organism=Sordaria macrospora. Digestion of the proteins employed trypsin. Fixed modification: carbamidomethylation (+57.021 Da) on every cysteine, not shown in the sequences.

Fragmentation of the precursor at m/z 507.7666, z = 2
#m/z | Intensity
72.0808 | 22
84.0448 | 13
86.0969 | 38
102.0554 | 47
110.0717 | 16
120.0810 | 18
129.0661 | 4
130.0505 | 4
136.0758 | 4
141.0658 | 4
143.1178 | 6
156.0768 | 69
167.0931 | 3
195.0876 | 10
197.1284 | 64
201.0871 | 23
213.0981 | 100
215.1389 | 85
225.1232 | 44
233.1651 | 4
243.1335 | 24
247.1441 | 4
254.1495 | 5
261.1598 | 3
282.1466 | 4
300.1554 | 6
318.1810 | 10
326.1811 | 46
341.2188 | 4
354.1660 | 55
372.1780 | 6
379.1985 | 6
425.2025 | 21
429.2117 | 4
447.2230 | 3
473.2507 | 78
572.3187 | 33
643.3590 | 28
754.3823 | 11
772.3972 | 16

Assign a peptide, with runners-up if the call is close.
ELEAVFLGH
Confidence: confident

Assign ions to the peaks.
72.0808 V immonium; 84.0448 E-H2O immonium; 86.0969 L/I immonium; 102.0554 a1; 110.0717 H immonium; 120.0810 F immonium; 156.0768 y1; 195.0876 y2-H2O; 201.0871 internal EA; 213.0981 y2; 215.1389 a2; 225.1232 b2-H2O; 233.1651 internal FL-CO; 243.1335 b2; 247.1441 internal VF; 261.1598 internal FL; 282.1466 internal EAV-H2O; 300.1554 internal EAV; 318.1810 internal AVF; 326.1811 y3; 354.1660 b3-H2O; 372.1780 b3; 425.2025 b4-H2O; 447.2230 internal EAVF; 473.2507 y4; 572.3187 y5; 643.3590 y6; 754.3823 y7-H2O; 772.3972 y7

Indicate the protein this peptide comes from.
Xaa-Pro aminopeptidase (SMACR_04549, A0A8S8ZHE1), residues 242 to 250.

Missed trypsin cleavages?
No.

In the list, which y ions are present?
y1, y2, y3, y4, y5, y6 and y7.